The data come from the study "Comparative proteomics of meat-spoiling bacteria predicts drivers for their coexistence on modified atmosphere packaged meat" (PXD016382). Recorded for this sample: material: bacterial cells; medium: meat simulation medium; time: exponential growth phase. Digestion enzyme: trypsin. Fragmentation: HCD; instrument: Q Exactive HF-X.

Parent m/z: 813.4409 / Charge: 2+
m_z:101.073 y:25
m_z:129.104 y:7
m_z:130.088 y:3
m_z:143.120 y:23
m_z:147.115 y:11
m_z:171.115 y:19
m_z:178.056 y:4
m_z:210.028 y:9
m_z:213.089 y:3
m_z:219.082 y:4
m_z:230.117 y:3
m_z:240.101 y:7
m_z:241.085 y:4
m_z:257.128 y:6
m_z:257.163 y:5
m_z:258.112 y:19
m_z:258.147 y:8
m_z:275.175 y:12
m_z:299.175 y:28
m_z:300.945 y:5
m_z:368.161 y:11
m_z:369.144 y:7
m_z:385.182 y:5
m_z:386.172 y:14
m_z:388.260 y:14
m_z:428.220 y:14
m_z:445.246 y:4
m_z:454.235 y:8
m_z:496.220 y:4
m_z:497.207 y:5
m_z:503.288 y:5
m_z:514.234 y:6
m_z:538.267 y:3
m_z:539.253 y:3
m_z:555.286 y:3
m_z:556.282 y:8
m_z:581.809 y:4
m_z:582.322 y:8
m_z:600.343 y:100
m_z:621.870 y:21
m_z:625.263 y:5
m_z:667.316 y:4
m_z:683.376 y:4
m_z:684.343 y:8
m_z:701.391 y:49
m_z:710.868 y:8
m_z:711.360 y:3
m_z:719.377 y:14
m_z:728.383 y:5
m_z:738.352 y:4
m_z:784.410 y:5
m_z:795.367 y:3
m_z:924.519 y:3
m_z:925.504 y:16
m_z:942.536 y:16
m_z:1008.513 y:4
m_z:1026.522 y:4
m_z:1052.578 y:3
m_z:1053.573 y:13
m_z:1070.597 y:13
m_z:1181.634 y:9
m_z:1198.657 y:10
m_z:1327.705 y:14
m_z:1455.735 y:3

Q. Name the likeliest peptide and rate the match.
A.
1. AVQEQQQLTPDLQK (confidence 0.99)

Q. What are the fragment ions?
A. 147.115 y1, 275.175 y2, 388.260 y3, 503.288 y4, 600.343 y5, 701.391 y6, 942.536 y8, 1070.597 y9, 1198.657 y10, 1327.705 y11, 728.383 y12^2+, 171.115 b2, 299.175 b3, 428.220 b4, 556.282 b5, 684.343 b6, 129.104 y1-18, 130.088 y1-17, 257.163 y2-18, 258.147 y2-17, 683.376 y6-18, 924.519 y8-18, 925.504 y8-17, 1052.578 y9-18, 1053.573 y9-17, 1181.634 y10-17, 719.377 y12-18^2+, 538.267 b5-18, 539.253 b5-17, 667.316 b6-17, 795.367 b7-17, 1008.513 b9-18, 143.120 a2, 213.089 internal PD, 230.117 internal QE-28, 240.101 internal QE-18, 257.128 internal QQ, 258.112 internal QE, 368.161 internal QEQ-18, 386.172 internal QEQ, 454.235 internal PDLQ, 514.234 internal QEQQ, 101.073 imm(Q)

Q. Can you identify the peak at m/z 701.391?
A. The peak at m/z 701.391 is the ion y6, which here means the last 6 residues (TPDLQK), charge 1+.

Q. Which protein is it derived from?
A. RNA-binding transcriptional accessory protein (KII88_06295, A0AB35FZN1, Leuconostoc gelidum), residues 84 to 97 (shared; other genes: 1).